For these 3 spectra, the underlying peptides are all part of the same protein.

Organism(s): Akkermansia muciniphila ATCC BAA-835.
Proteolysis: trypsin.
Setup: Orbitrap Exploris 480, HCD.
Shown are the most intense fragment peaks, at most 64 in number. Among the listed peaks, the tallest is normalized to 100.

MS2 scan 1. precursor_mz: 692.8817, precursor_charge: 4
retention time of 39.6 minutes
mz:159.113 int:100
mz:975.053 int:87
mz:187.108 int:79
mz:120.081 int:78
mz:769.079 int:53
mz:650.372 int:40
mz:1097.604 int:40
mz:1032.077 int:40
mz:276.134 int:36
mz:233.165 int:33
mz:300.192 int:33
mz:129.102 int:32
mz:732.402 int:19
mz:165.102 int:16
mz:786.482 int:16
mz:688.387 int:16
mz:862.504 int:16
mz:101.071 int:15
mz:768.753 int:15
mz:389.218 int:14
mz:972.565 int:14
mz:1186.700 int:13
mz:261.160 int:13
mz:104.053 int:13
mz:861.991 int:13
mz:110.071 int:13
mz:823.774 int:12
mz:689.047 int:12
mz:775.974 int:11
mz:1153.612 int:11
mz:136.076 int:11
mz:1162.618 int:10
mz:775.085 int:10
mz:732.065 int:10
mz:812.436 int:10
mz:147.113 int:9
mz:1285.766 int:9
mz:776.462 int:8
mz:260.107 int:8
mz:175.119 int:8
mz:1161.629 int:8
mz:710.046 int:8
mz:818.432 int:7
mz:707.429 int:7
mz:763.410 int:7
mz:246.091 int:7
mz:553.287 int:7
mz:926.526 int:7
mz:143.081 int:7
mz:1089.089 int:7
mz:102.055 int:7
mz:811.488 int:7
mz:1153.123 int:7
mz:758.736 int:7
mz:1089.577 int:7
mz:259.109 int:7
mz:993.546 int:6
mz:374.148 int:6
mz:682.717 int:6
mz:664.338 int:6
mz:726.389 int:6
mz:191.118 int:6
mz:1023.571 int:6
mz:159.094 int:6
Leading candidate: SVLFQMNPETAHKVTLWGLRLAEK (prob. 99%)
Annotation:
ion	m/z
y1	147.113
y7	786.482
y8	972.565
y10	1186.700
y11	1285.766
y12^2	707.429
y13^2	775.974
y14^2	811.488
y16^2	926.526
y17^2	975.053
y17^3	650.372
y18^2	1032.077
y18^3	688.387
y19^2	1097.604
y19^3	732.065
y20^2	1161.629
y21^3	823.774
b2	187.108
b3	300.192
y1-H2O	129.102
y18-NH3^2	1023.571
y19-NH3^2	1089.089
y20-NH3^2	1153.123
a2	159.113
LF-CO internal	233.165
MN internal	246.091
QM internal	260.107
LF internal	261.160
FQ internal	276.134
QMN internal	374.148
LFQ internal	389.218
PETAHK internal	664.338
imm(Q)	101.071
imm(E)	102.055
imm(M)	104.053
imm(H)	110.071
imm(F)	120.081
imm(W)	159.094
y19^3 isotope	732.402

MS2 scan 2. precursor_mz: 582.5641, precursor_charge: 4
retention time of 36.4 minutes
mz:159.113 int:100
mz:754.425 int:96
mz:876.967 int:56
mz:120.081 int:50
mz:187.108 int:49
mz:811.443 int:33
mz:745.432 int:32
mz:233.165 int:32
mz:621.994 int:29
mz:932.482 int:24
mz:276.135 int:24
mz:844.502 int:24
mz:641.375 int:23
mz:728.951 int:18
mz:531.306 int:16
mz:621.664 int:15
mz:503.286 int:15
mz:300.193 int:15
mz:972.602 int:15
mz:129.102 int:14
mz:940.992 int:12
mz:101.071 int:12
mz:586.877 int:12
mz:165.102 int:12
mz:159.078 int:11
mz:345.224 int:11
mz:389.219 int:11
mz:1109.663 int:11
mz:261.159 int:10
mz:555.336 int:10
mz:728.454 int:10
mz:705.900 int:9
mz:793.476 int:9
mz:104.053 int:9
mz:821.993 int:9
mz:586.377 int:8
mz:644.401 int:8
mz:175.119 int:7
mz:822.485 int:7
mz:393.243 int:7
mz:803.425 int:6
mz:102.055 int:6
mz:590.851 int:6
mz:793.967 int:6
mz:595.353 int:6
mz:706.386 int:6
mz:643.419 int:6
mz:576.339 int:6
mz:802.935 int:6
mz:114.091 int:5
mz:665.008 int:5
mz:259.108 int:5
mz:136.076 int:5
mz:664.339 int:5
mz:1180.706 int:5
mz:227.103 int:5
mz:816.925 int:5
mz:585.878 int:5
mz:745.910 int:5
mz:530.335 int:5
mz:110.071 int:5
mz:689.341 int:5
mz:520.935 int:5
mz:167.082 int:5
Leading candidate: SVLFQMNPETAHKVTLWGLR (prob. 99%)
Annotation:
ion	m/z
y1	175.119
y3	345.224
y4	531.306
y6	745.432
y7	844.502
y8	972.602
y9	1109.663
y9^2	555.336
y10	1180.706
y10^2	590.851
y11^2	641.375
y12^2	705.900
y13^2	754.425
y13^3	503.286
y14^2	811.443
y15^2	876.967
y16^2	940.992
b2	187.108
b3	300.193
y13-NH3^2	745.910
y14-NH3^2	802.935
y16-NH3^2	932.482
b6-NH3	689.341
a2	159.113
PE internal	227.103
LF-CO internal	233.165
LF internal	261.159
FQ internal	276.135
LFQ internal	389.219
PETAHK internal	664.339
imm(Q)	101.071
imm(E)	102.055
imm(M)	104.053
imm(H)	110.071
imm(F)	120.081

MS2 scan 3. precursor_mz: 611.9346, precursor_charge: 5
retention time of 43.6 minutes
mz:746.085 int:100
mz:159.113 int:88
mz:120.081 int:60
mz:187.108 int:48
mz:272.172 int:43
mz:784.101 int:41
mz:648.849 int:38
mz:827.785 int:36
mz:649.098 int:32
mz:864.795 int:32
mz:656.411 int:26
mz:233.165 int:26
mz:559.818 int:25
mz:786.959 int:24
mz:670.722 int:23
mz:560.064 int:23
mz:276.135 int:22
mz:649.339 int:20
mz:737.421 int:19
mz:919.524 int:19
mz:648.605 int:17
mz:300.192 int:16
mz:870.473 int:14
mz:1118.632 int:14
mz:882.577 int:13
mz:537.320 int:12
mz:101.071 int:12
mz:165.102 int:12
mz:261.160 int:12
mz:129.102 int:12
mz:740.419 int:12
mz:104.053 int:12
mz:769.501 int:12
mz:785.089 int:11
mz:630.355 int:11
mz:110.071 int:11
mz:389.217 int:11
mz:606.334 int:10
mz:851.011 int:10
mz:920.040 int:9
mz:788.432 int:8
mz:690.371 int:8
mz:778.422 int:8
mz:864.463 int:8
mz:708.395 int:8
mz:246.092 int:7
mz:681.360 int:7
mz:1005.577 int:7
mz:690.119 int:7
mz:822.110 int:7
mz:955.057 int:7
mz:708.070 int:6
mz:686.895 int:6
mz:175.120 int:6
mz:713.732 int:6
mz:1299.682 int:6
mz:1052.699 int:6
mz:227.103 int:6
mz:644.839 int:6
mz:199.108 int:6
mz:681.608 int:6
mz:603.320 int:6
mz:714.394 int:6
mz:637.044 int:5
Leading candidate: SVLFQMNPETAHKVTLWGLRLAEKMR (prob. 99%)
Annotation:
ion	m/z
y1	175.120
y9^2	537.320
y10^2	630.355
y11^2	686.895
y12^2	737.421
y13^2	786.959
y14^2	851.011
y15^2	919.524
y16^2	955.057
y16^3	637.044
y17^2	1005.577
y17^3	670.722
y18^3	713.732
y19^2	1118.632
y19^3	746.085
y20^3	784.101
y21^3	827.785
y22^3	870.473
b2	187.108
b3	300.192
a2	159.113
PE-CO internal	199.108
PE internal	227.103
LF-CO internal	233.165
MN internal	246.092
LF internal	261.160
FQ internal	276.135
LFQ internal	389.217
imm(Q)	101.071
imm(M)	104.053
imm(H)	110.071
imm(F)	120.081

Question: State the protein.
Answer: Dihydroorotate dehydrogenase (quinone) (pyrD, B2UNA2).

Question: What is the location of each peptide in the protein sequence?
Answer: SVLFQMNPETAHKVTLWGLR (11-30), SVLFQMNPETAHKVTLWGLRLAEK (11-34), SVLFQMNPETAHKVTLWGLRLAEKMR (11-36).

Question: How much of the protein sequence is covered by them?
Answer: 7% of the sequence (26 out of 348 residues).